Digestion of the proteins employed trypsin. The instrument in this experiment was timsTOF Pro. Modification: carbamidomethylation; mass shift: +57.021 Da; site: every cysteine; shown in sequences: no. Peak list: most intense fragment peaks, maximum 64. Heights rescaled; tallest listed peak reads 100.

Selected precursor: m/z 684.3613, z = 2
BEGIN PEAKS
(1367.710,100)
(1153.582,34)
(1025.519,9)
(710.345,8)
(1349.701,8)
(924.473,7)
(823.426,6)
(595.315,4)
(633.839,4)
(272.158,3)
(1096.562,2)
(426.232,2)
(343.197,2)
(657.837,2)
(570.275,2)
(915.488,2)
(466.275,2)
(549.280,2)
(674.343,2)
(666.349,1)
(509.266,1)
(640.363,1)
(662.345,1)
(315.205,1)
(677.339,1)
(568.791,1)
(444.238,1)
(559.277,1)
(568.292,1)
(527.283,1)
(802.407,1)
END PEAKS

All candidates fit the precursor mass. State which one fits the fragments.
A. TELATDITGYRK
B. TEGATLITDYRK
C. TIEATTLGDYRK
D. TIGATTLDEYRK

D.

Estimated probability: 0.99
Assignments: precursor+ = 1367.71, y10+ = 1153.58, y8+ = 1025.52, y5+ = 710.35, y7+ = 924.47, y6+ = 823.43, y4+ = 595.32, y11++ = 633.84, b3+ = 272.16, y9+ = 1096.56, b5-H2O+ = 426.23, b4+ = 343.20, y3+ = 466.28, b7-H2O+ = 640.36, y10-H2O++ isotope = 568.79, b5+ = 444.24, y10-H2O++ = 568.29, b6-H2O+ = 527.28